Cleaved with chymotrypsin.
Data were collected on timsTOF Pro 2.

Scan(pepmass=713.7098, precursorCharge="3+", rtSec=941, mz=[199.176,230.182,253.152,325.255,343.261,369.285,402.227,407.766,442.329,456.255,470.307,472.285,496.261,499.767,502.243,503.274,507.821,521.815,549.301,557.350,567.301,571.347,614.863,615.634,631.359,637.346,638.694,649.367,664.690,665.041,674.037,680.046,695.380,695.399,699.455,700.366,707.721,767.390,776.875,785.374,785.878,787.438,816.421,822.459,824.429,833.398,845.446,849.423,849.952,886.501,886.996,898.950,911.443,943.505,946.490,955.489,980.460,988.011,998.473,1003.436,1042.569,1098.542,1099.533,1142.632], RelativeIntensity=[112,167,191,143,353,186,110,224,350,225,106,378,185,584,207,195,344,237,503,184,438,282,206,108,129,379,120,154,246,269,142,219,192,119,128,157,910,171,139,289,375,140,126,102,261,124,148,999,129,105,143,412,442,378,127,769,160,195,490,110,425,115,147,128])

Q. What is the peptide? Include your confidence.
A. TKLVKEDEVVSSEKAKDSF
Probability correct: 99%

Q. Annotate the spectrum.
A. 470.31 int(LVKE), 496.26 y4, 499.77 y9^2, 521.82 b9^2, 549.30 y10^2, 567.30 y5, 571.35 b10^2, 614.86 b11^2, 649.37 b12-H2O^2, 695.38 y6, 699.46 b6, 707.72 prec-H2O^3, 776.88 y14-NH3^2, 785.37 y14^2, 785.88 y14^2 M+1, 822.46 b15^2, 824.43 y7, 849.42 y15^2, 886.50 b16^2, 887.00 b16^2 M+1, 898.95 y16^2, 911.44 y8, 943.51 b8, 946.49 y17-H2O^2, 955.49 y17^2, 980.46 y9-H2O, 998.47 y9, 1042.57 b9

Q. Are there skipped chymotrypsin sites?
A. missed=1; after L3.

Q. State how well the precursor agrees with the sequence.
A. The deviation from the calculated m/z of 713.7108 is -1.5 ppm.